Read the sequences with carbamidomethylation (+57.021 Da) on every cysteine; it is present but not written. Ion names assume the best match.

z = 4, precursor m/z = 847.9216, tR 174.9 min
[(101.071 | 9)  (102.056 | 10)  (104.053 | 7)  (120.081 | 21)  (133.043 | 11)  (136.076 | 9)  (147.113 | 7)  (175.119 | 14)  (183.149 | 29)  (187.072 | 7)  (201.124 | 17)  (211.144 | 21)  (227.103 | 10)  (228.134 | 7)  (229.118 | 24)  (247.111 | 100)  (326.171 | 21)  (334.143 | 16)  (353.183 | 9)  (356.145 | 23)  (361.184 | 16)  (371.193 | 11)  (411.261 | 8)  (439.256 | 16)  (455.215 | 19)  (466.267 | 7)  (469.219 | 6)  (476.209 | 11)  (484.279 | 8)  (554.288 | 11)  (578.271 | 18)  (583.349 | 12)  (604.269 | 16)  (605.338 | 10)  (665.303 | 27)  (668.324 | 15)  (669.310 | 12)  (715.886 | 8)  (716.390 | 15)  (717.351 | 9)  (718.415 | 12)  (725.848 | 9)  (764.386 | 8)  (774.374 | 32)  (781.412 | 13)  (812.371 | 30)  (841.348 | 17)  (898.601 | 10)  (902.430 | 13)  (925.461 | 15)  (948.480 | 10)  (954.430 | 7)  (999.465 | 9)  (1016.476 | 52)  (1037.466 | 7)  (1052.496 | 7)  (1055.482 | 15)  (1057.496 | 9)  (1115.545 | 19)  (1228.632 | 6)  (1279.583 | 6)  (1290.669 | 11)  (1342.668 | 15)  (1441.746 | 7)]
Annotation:
- 175.119: y1
- 361.184: y3
- 476.209: y4
- 604.269: y5
- 717.351: y6
- 774.374: y7
- 902.430: y8
- 1016.476: y9
- 1115.545: y10
- 1228.632: y11
- 1342.668: y12
- 1441.746: y13
- 948.480: y17^2
- 229.118: b2
- 326.171: b3
- 439.256: b4
- 1279.583: b12
- 201.124: a2
- 411.261: a4
- 356.145: internal-PEE
- 455.215: internal-PEEV
- 469.219: internal-PWGQ
- 668.324: internal-PEEVVN
- 101.071: Q immonium
- 102.056: E immonium
Leading candidate: VEPIPWGQAEGDLTPEEVVNLVNQGLQDGER
Posterior probability: 99%
Alternatives: nothing close
Mods: none
Monoisotopic mass: 3387.6583 Da
Share of listed intensity explained: 41%
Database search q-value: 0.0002
Source protein: Adenosine deaminase (ADA, Q5ZKP6)
Species: Gallus gallus
Measured neutral mass: 3387.657 Da

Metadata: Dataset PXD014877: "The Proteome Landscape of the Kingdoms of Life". Sample conditions: organism: Gallus gallus; fraction: high-pH fraction 7. Proteins were digested with trypsin. Fragmentation by HCD; spectra measured on Q Exactive.